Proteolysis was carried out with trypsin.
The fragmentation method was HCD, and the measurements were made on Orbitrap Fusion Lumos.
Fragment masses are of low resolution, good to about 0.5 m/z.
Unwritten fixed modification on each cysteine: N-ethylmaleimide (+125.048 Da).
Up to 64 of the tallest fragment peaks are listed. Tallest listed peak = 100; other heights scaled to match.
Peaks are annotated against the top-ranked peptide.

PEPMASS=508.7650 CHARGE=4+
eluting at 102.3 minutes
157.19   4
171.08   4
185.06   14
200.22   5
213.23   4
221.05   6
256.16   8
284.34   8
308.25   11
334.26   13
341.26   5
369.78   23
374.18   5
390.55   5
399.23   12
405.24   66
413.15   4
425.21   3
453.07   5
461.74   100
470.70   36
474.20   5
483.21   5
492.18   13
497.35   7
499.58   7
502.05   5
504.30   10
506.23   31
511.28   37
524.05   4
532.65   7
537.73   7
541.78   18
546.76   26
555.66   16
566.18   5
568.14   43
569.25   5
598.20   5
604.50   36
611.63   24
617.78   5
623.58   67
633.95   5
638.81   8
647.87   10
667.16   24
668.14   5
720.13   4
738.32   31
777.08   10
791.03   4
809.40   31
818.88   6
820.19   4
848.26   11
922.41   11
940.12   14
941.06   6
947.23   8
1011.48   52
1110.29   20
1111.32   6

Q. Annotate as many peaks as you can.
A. b2 at 221.05, y5^2+ at 256.16, y10^3+ at 308.25, y7^2+ at 334.26, y8^2+ at 369.78, y4 at 374.18, y9^2+ at 405.24, b6^2+ at 413.15, y10^2+ at 461.74, b7^2+ at 470.70, precursor-H2O^4+ at 504.30, b8^2+ at 506.23, y5 or y11^2+ at 511.28, b4 at 524.05, y12^2+ or b9-H2O^2+ at 546.76, b9^2+ or y16^3+ at 555.66, y6 at 568.14, y6 M+1 at 569.25, y13^2+ at 604.50, y18^3+ at 623.58, b11^2+ at 647.87, y7 at 667.16, y7 M+1 at 668.14, y8 at 738.32, y9 at 809.40, y10 at 922.41, b7 at 940.12, b7 M+1 at 941.06, b8 at 1011.48, b9 at 1110.29, b9 M+1 at 1111.32

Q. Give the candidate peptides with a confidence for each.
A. YGFRDWDAVLAAVGHGGLK
Confidence: 99%